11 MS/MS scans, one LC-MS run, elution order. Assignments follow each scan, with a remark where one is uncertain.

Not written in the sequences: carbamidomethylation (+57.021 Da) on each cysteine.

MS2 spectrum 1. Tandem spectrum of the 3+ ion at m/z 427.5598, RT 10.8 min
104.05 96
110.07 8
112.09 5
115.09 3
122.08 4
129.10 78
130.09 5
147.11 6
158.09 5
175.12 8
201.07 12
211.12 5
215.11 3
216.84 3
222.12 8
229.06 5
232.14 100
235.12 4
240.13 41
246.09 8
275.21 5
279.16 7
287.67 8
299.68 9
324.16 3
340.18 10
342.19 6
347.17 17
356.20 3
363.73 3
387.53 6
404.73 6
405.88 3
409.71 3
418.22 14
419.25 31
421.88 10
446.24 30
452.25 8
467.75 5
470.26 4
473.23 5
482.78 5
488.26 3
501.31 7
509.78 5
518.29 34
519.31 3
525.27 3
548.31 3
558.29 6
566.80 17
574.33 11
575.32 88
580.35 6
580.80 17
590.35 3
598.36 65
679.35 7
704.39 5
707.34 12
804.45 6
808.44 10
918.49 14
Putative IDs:
  MNARPHKVDGR [0.99]
Fragment ions: y1 at 175.12 | y2 at 232.14 | y3 at 347.17 | y4 at 446.24 | y5 at 574.33 | y5(2+) at 287.67 | y6(2+) at 356.20 | y7 at 808.44 | y7(2+) at 404.73 | y8(2+) at 482.78 | y9(2+) at 518.29 | y10(2+) at 575.32 | b2 at 246.09 | b4 at 473.23 | b6 at 707.34 | b7(2+) at 418.22 | b8(2+) at 467.75 | b9(2+) at 525.27 | y1-17 at 158.09 | y2-17 at 215.11 | y5-17(2+) at 279.16 | y9-17(2+) at 509.78 | y10-17(2+) at 566.80 | b2-17 at 229.06 | b7-17(2+) at 409.71 | a6 at 679.35 | parent-17(3+) at 421.88 | int(PH) at 235.12 | int(NAR) at 342.19 | int(RPHK) at 519.31 | imm. M at 104.05 | imm. H at 110.07 | imm. R-17 at 112.09

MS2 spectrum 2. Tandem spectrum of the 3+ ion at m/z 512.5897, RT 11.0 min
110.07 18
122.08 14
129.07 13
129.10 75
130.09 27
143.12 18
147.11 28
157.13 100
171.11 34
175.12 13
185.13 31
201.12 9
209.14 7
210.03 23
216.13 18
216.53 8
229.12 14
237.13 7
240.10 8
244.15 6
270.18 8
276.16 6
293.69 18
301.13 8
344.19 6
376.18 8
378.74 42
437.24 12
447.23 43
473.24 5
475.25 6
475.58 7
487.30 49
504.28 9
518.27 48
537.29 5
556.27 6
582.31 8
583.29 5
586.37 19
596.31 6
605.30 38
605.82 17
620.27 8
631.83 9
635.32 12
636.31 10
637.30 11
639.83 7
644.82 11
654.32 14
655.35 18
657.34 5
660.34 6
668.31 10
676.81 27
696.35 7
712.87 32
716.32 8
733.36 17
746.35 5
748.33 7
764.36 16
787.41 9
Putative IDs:
  EQSKQAVEMKNDK with an M+1 precursor [0.90]
Fragment ions: y1 at 147.11 | y3 at 376.18 | y4 at 504.28 | y5 at 635.32 | y6 at 764.36 | b4 at 473.24 | y1-18 at 129.10 | y1-17 at 130.09 | y6-18 at 746.35 | b2-18 at 240.10 | b5-18 at 583.29 | b6-18 at 654.32

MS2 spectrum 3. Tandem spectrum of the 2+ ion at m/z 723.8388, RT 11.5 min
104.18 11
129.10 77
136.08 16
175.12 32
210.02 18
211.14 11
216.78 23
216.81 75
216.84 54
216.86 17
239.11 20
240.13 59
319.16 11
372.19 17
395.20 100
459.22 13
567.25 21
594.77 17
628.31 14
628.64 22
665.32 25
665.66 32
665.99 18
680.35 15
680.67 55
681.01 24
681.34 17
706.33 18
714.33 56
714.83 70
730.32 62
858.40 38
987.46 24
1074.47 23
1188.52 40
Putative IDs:
  EKNSEKYGDGYR with an M+1 precursor [0.99]
Fragment ions: y1 at 175.12 | y3 at 395.20 | y5 at 567.25 | y6 at 730.32 | y7 at 858.40 | y8 at 987.46 | y9 at 1074.47 | y10 at 1188.52 | y10(2+) at 594.77 | b3 at 372.19 | b4 at 459.22 | b2-18 at 240.13 | parent-18(2+) at 714.33 | parent-17(2+) at 714.83 | imm. Y at 136.08

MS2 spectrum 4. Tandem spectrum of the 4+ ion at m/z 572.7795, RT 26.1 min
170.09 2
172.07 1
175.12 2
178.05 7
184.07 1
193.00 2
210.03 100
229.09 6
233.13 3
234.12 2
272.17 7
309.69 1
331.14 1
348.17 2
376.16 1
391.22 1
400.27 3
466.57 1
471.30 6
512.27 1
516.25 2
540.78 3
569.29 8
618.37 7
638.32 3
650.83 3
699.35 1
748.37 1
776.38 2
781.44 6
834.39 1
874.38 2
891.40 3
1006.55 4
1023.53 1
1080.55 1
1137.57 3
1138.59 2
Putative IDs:
  GGNFGGR(+14.02)SSGPYGGGGQYFAKPR [0.80]
Fragment ions: y1 at 175.12 | y2 at 272.17 | y3 at 400.27 | y4 at 471.30 | y5 at 618.37 | y5(2+) at 309.69 | y6 at 781.44 | y6(2+) at 391.22 | y9 at 1023.53 | y9(2+) at 512.27 | y10 at 1080.55 | y10(2+) at 540.78 | y11 at 1137.57 | y11(2+) at 569.29 | y12(2+) at 650.83 | y13(2+) at 699.35 | y13(3+) at 466.57 | y19(3+) at 638.32 | b3 at 229.09 | b4 at 376.16 | b9 at 834.39 | b10 at 891.40 | b10-17 at 874.38 | a4 at 348.17 | int(GGG) at 172.07

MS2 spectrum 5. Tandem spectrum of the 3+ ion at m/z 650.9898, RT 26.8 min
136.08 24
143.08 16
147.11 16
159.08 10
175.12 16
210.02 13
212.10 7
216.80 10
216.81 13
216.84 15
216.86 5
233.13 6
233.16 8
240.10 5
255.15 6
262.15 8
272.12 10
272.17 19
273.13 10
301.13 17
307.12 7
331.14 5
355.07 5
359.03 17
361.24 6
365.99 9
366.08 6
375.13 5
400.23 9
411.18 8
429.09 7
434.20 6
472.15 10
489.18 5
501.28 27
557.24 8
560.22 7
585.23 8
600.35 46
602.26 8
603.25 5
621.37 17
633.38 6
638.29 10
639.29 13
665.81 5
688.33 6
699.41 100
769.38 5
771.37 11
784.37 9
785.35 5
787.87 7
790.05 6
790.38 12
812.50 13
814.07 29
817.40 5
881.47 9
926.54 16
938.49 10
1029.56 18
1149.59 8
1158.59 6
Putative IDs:
  HYQMKNPNGPYPYTLK [0.99]
Fragment ions: y1 at 147.11 | y3 at 361.24 | y5 at 621.37 | y7 at 881.47 | y8 at 938.49 | y10 at 1149.59 | b2 at 301.13 | b4 at 560.22 | b5 at 688.33 | b11(2+) at 665.81 | y14-17(2+) at 817.40 | b3-18 at 411.18 | b6-18 at 784.37 | b6-17 at 785.35 | a2 at 273.13 | imm. Y at 136.08

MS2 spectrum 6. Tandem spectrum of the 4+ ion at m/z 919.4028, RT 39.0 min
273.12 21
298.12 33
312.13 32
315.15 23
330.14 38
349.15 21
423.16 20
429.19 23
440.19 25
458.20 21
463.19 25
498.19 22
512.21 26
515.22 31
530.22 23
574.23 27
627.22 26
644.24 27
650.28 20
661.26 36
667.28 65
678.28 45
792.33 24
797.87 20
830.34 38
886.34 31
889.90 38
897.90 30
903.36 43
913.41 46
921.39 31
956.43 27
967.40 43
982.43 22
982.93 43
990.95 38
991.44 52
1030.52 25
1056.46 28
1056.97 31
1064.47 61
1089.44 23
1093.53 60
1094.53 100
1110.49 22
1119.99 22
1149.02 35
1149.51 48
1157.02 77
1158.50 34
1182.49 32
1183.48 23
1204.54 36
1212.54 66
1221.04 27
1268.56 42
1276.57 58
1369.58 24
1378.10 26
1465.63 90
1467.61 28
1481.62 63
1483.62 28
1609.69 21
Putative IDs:
  NQSQGYNQWQQGQFW(+15.99)GQKPWSQHYHQGYY [0.40]
  NQSQGYNQWQQGQFWGQKPW(+15.99)SQHYHQGYY [0.35]
The peaks do not settle the modification site.
Fragment ions, assuming the first: y4 at 530.22 | y5 at 667.28 | y6 at 830.34 | y7 at 967.40 | y9 at 1182.49 | y11 at 1465.63 | y14(2+) at 889.90 | y15(2+) at 990.95 | y16(2+) at 1064.47 | y18(2+) at 1157.02 | y19(2+) at 1221.04 | y21(2+) at 1378.10 | b3 at 330.14 | b4 at 458.20 | b5 at 515.22 | b6 at 678.28 | b7 at 792.33 | y4-18 at 512.21 | y15-17(2+) at 982.43 | y17-17(2+) at 1119.99 | y19-17(2+) at 1212.54 | y20-17(2+) at 1276.57 | b3-18 at 312.13 | b4-18 at 440.19 | b5-17 at 498.19 | b6-17 at 661.26 | b8-17 at 903.36 | b9-17 at 1089.44 | int(SQG) at 273.12 | int(QW) at 315.15 | int(QGY) at 349.15 | int(NQW) at 429.19 | int(QGYN) at 463.19 | y15-17(2+) iso1 at 982.93 | y15(2+) iso1 at 991.44

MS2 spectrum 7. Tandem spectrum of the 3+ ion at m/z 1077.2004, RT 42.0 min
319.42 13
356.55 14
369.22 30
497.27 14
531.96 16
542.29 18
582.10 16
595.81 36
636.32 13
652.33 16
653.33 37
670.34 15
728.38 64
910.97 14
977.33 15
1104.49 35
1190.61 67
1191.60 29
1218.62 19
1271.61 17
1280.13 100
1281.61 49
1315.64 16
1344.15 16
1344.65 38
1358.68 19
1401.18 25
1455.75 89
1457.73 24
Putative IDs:
  VGGTNLGAPGAFGQSPFSQPPAPPHQNTFPPR with an M+1 precursor [0.90]
Fragment ions: y3 at 369.22 | y10 at 1190.61 | y10(2+) at 595.81 | y12 at 1358.68 | y13 at 1455.75 | y13(2+) at 728.38 | y24(2+) at 1280.13 | y25(2+) at 1315.64 | y26(2+) at 1344.15 | y28(2+) at 1457.73 | b6 at 542.29 | b8 at 670.34 | y24-17(2+) at 1271.61 | b8-18 at 652.33 | b8-17 at 653.33 | y26(2+) iso1 at 1344.65

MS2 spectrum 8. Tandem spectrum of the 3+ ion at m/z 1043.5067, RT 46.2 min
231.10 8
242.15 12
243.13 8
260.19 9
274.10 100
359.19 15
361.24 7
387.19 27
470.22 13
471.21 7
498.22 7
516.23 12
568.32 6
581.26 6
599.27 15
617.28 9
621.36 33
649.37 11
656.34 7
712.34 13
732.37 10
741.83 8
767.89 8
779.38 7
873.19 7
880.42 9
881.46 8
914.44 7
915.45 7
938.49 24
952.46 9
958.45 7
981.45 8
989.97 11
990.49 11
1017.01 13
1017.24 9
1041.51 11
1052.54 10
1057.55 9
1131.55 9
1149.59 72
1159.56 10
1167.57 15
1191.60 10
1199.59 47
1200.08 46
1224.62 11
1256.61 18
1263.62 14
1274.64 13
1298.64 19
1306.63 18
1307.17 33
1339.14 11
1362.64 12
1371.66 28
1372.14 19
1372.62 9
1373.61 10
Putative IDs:
  SDALETLGFLNHYQ(+0.98)M(+15.99)KNPNGPYPYTLK [0.40]
  SDALETLGFLN(+0.98)HYQM(+15.99)KNPNGPYPYTLK [0.40]
  SDALETLGFLNHYQM(+15.99)KN(+0.98)PNGPYPYTLK [0.05]
The peaks do not settle the modification site.
Fragment ions, assuming the first: y2 at 260.19 | y3 at 361.24 | y5 at 621.36 | y7 at 881.46 | y8 at 938.49 | y9 at 1052.54 | y10 at 1149.59 | y11 at 1263.62 | y20(2+) at 1200.08 | y21(2+) at 1256.61 | y23(2+) at 1371.66 | b3 at 274.10 | b4 at 387.19 | b5 at 516.23 | b6 at 617.28 | b12 at 1298.64 | y21-64(2+) at 1224.62 | y23-18(2+) at 1362.64 | b5-18 at 498.22 | b6-18 at 599.27 | b7-18 at 712.34 | b17-18(2+) at 981.45 | a4 at 359.19 | int(ET) at 231.10 | int(LE) at 243.13

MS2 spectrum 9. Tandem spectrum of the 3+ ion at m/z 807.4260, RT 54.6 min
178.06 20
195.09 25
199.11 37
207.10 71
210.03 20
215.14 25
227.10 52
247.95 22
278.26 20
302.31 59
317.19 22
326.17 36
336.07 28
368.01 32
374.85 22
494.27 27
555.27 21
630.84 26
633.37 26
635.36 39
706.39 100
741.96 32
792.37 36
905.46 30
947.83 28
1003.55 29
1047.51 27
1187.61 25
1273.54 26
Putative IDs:
  GHVDILAPTVQELAALEKEAQTS [0.90]
Fragment ions: y2 at 207.10 | y7 at 792.37 | y8 at 905.46 | b2 at 195.09 | b6 at 635.36 | b7 at 706.39 | b10 at 1003.55 | b12(2+) at 630.84 | int(PTVQE) at 555.27

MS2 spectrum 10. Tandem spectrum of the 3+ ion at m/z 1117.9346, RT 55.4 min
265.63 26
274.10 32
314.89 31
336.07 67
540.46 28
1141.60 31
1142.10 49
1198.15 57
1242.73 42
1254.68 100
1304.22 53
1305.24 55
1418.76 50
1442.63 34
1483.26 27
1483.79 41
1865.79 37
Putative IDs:
  GSEIEDLVLLDEESRPVNLPPALKHPQELL with an M+1 precursor [0.60]
Fragment ions: y11 at 1242.73 | y20(2+) at 1141.60 | y21(2+) at 1198.15 | y22(2+) at 1254.68 | y23(2+) at 1304.22 | b3 at 274.10 | y20(2+) iso1 at 1142.10

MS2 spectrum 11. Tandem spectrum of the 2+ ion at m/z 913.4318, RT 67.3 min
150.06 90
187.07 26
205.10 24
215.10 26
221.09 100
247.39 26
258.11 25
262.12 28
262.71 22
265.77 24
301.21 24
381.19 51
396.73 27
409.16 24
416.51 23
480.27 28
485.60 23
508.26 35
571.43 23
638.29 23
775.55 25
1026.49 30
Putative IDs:
  GFGFITFTNPEHASVAM [0.65]
Fragment ions: y1 at 150.06 | y2 at 221.09 | b2 at 205.10 | b3 at 262.12

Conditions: Sample from Homo sapiens. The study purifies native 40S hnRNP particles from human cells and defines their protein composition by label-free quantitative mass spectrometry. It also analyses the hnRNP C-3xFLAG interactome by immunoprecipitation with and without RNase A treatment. The digesting enzyme was trypsin.